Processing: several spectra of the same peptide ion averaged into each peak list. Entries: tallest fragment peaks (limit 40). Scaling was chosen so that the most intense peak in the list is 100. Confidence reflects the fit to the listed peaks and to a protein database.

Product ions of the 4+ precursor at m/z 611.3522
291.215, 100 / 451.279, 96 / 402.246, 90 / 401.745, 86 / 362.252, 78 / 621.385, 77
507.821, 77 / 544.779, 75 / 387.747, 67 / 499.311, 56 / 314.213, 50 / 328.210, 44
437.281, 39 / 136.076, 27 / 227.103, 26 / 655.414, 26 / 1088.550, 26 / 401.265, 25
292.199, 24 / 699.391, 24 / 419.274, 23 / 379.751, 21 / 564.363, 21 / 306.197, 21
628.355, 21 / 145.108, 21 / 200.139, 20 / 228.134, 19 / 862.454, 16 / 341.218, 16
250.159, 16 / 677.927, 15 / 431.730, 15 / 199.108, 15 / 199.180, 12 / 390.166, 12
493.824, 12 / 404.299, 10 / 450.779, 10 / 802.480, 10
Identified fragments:
* 291.22 = y1
* 362.25 = y2
* 499.31 = y3
* 250.16 = y3++
* 628.36 = y4
* 699.39 = y5
* 862.45 = y6
* 431.73 = y6++
* 1088.55 = y8
* 544.78 = y8++
* 655.41 = b3
* 328.21 = b3++
* 802.48 = b4
* 401.75 = b4++
* 451.28 = b5++
* 507.82 = b6++
* 564.36 = b7++
* 621.39 = b8++
* 677.93 = b9++
* 199.11 = internal-PE-CO
* 200.14 = internal-LN-CO
* 227.10 = internal-PE
* 228.13 = internal-LN
* 341.22 = internal-LLN
* 390.17 = internal-PEY
* 136.08 = imm(Y)
* 145.11 = cleaved tag
* 402.25 = b4++ iso1
First choice: (+144.10)-K(+144.10)THFVLLNIPEYAEHAK(+144.10), probability 99%
PTMs: an iTRAQ 4-plex tag on the N-terminus, an iTRAQ 4-plex tag on K1 and an iTRAQ 4-plex tag on K17
Order not shown by the fragments: K1-H3, P10-E11

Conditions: Species sampled: Plasmodium falciparum. Fragmentation was carried out by HCD.